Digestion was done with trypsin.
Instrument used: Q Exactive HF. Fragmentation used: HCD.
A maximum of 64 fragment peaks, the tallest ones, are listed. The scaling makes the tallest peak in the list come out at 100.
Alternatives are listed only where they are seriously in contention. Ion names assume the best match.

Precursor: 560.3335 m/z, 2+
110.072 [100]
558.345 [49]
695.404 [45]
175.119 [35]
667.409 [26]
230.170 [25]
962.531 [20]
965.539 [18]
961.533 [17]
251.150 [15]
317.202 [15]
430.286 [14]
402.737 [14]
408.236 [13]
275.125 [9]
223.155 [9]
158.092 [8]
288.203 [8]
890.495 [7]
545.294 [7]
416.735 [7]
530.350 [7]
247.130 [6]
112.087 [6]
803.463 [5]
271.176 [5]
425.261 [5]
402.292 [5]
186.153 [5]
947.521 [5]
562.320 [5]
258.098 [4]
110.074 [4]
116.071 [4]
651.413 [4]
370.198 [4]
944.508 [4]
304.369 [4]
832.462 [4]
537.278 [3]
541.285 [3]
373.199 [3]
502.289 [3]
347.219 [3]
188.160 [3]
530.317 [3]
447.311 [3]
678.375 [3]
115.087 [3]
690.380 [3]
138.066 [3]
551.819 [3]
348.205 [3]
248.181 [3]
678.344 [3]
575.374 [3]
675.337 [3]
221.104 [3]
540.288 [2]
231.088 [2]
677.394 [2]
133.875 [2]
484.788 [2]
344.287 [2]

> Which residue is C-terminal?
Arginine, written R.

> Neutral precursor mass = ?
1118.652 Da, calculated as (m/z − 1.00728) × 2.

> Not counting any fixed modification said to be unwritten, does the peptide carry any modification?
Yes, it carries a TMT 6/10/11-plex tag on the N-terminus.

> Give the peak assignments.
175.119 → y1+ +R
288.203 → y2+ +L
425.261 → y3+ +H
562.320 → y4+ +H
690.380 → y5+ +Q
803.463 → y6+ +I
317.202 → b1+ +[TMT6plex]-S
430.286 → b2+ +I
558.345 → b3+ +Q
695.404 → b4+ +H
348.205 → b4++
832.462 → b5+ +H
416.735 → b5++
158.092 → y1-NH3+
271.176 → y2-NH3+
408.236 → y3-NH3+
545.294 → y4-NH3+
677.394 → b4-H2O+
678.375 → b4-NH3+
402.292 → a2+
530.350 → a3+
667.409 → a4+
551.819 → precursor-NH3++
223.155 → HL-CO internal
247.130 → HH-CO internal
251.150 → HL internal
275.125 → HH internal
110.072 → immonium H
112.087 → immonium R-NH3
230.170 → intact tag

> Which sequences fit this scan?
[TMT6plex]-SIQHHLR (firm, 99%)

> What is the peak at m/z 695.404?
m/z 695.404: b4+, the first 4 residues (SIQH), charge 1+.

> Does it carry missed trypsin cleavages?
The peptide contains none.